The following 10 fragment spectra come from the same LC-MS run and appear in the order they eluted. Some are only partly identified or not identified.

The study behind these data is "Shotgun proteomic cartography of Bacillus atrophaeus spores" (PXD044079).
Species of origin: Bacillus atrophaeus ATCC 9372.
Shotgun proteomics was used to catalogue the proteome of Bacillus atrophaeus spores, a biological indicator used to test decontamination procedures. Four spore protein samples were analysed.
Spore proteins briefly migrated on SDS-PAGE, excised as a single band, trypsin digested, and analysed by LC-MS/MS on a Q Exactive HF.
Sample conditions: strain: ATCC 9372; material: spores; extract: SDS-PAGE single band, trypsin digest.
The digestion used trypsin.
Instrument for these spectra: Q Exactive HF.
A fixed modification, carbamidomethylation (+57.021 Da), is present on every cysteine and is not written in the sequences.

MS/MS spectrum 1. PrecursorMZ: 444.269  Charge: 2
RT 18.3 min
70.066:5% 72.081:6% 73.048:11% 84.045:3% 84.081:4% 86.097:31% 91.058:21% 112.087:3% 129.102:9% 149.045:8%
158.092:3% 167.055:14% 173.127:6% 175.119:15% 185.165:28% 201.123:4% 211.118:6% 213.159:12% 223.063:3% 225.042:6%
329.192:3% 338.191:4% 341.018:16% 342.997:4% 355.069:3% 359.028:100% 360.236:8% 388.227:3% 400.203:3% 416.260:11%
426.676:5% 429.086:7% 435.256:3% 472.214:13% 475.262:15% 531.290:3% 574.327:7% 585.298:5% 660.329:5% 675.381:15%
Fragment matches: no assignments
Top hit: unknown

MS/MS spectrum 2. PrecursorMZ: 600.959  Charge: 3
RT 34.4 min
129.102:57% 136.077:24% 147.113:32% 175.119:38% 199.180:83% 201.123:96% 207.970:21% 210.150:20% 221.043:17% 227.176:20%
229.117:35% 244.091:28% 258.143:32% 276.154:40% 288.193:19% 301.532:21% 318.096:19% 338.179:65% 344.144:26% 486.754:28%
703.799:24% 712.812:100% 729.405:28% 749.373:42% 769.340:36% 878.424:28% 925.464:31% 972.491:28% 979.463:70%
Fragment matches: no assignments
Top hit: no confident match

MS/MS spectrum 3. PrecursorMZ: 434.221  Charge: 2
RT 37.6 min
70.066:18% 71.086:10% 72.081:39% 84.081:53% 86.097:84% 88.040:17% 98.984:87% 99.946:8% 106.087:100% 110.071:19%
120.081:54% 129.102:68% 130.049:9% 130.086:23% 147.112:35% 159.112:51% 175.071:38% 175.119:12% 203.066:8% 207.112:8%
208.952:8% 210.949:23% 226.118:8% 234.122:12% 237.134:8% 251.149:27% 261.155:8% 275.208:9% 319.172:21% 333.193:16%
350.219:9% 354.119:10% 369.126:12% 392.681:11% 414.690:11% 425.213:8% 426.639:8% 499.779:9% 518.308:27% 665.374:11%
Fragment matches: 147.112 -> y1 +K | 275.208 -> y2 +K | 518.308 -> y4 +GW | 665.374 -> y5 +F | 333.193 -> y5++ | 203.066 -> b2 +DS | 129.102 -> y1-H2O | 130.086 -> y1-NH3 | 251.149 -> y4-NH3++ | 88.040 -> a1 | 175.071 -> a2 | 425.213 -> p-H2O++ | 84.081 -> imm. K-NH3 | 120.081 -> imm. F
Top hit: DSFGWKK
Conf.: likely

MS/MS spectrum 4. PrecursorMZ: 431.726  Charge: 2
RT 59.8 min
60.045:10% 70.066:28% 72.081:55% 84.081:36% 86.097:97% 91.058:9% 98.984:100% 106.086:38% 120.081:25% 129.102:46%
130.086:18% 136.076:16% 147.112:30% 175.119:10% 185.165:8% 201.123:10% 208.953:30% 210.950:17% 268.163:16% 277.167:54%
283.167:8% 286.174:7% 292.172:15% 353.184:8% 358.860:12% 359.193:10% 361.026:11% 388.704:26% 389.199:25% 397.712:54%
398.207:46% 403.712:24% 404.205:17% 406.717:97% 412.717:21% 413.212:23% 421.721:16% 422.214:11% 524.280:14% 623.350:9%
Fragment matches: no assignments
Top hit: no peptide assigned

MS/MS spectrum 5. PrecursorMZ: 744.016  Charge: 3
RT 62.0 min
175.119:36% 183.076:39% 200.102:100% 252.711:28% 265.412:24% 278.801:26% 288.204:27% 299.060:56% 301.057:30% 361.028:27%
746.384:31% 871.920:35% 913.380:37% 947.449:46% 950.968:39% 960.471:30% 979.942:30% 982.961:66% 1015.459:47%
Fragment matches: no assignments
Top hit: not identified

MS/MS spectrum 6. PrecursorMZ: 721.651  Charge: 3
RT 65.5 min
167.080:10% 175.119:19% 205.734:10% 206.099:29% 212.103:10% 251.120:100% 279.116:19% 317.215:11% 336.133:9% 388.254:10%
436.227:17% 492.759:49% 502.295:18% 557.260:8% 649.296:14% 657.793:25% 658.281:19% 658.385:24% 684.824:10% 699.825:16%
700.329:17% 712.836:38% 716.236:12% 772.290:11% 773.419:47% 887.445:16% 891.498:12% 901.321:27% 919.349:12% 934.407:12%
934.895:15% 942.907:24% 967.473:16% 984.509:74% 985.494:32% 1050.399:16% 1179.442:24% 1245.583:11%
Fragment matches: no assignments
Top hit: none found

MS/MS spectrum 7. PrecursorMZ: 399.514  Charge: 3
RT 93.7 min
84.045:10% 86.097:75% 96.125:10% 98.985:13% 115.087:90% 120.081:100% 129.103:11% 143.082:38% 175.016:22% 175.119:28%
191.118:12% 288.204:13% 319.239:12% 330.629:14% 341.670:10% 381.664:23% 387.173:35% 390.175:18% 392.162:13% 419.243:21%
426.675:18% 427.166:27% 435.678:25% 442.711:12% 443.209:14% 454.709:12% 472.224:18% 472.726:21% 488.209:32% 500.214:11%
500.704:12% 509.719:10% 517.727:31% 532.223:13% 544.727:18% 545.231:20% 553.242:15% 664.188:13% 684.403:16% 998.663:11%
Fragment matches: no assignments
Top hit: unidentified

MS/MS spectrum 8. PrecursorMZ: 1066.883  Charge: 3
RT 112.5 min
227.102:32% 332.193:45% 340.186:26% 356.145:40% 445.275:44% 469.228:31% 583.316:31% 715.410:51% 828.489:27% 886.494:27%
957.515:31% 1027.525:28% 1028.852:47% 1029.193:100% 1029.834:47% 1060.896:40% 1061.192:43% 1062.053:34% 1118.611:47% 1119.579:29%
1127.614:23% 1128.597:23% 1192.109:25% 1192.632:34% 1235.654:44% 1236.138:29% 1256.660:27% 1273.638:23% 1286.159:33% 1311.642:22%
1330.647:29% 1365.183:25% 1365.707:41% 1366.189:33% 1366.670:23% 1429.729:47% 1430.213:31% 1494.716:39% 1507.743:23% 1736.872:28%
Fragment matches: no assignments
Top hit: no reliable match

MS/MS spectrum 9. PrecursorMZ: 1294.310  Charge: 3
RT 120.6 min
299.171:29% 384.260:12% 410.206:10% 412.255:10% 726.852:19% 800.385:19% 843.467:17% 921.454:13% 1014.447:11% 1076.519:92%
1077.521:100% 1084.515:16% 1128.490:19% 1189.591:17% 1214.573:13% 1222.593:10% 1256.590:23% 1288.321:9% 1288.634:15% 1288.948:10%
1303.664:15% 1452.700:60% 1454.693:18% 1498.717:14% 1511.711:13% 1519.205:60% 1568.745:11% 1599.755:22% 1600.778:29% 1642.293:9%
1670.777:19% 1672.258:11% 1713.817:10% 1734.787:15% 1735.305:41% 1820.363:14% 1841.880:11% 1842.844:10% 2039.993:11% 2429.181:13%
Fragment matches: no assignments
Top hit: unidentified

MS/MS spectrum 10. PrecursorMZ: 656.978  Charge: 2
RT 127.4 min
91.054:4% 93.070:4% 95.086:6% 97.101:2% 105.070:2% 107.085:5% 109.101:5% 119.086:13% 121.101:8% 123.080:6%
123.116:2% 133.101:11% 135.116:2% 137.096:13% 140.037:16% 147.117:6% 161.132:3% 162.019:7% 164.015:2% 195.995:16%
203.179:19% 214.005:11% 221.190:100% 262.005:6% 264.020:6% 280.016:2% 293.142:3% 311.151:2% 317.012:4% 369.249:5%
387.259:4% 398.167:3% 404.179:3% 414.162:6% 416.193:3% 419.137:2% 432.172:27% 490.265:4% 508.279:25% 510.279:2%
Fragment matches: no assignments
Top hit: unassigned